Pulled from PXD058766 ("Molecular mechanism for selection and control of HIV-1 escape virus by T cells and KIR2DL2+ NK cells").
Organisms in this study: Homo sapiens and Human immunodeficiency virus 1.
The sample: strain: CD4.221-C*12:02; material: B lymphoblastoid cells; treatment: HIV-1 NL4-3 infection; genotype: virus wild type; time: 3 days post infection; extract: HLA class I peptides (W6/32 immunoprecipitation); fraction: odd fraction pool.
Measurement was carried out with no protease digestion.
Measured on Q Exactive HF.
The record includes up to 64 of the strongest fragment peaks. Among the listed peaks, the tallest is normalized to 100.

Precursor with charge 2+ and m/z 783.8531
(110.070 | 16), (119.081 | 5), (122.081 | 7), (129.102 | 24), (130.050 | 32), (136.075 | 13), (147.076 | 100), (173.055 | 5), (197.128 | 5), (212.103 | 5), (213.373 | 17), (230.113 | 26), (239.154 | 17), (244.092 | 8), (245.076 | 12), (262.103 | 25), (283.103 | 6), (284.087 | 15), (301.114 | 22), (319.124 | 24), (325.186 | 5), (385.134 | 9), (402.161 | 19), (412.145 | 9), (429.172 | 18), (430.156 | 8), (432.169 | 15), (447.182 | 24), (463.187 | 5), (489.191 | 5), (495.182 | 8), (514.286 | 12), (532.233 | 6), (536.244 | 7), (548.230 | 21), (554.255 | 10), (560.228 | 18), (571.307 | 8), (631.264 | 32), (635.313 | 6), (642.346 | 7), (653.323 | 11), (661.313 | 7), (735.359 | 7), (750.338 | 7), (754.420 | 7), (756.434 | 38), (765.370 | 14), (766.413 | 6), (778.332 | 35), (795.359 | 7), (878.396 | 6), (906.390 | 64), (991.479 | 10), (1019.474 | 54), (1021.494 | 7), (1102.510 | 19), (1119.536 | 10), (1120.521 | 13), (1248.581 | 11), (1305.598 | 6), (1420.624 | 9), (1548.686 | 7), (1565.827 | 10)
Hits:
- MYHGAAFQLTQGDQ: 99%
Error: -1.0 ppm
Share of listed intensity explained: 70%
Bonds covered: 11 of 13
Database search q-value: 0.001
From protein: Lymphotoxin-alpha (LTA, P01374)
Protein positions: 167-180
Organism: Homo sapiens
Matched peaks: [(110.070, "imm(H)"), (130.050, "y1-NH3"), (136.075, "imm(Y)"), (147.076, "y1"), (173.055, "GD internal"), (212.103, "TQ-H2O internal"), (230.113, "TQ internal"), (244.092, "y2-H2O"), (245.076, "y2-NH3"), (262.103, "y2"), (301.114, "y3-H2O"), (319.124, "y3"), (402.161, "TQGD internal"), (429.172, "y4-H2O"), (430.156, "y4-NH3"), (432.169, "b3"), (447.182, "y4"), (489.191, "b4"), (532.233, "a5"), (548.230, "y5"), (560.228, "b5"), (631.264, "b6"), (661.313, "y6"), (750.338, "a7"), (778.332, "b7"), (878.396, "a8"), (906.390, "b8"), (991.479, "a9"), (1019.474, "b9"), (1102.510, "b10-H2O"), (1120.521, "b10"), (1248.581, "b11"), (1305.598, "b12"), (1420.624, "b13")]